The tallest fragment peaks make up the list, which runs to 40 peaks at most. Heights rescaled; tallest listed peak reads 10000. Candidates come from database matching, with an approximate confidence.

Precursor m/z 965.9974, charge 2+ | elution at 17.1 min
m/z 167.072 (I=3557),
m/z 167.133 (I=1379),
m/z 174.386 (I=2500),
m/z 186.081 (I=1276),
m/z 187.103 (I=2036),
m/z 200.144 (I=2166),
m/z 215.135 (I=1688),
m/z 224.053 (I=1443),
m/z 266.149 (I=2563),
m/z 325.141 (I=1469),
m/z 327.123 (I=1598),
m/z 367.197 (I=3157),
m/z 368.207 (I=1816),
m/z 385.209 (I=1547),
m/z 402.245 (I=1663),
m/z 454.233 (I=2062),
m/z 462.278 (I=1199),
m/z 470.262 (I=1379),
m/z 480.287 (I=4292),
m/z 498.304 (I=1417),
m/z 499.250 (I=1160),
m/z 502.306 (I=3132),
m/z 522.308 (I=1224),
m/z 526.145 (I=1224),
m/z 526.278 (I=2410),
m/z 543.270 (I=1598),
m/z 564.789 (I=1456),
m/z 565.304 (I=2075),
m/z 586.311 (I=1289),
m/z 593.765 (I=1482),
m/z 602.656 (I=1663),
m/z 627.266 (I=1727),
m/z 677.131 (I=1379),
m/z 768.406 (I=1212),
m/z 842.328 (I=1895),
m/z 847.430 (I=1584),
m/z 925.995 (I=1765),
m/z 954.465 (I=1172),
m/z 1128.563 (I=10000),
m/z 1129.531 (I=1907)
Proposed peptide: ASPSVTLFPPSSEELGANK (60%)
Observed mass: 1929.980 Da
Peak labels:
502.306	y5
564.789	y11(2+)
847.430	y8
1128.563	y11

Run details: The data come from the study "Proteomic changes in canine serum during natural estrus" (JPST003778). Recorded for this sample: organism: Canis lupus familiaris; material: serum. Protein cleavage by trypsin.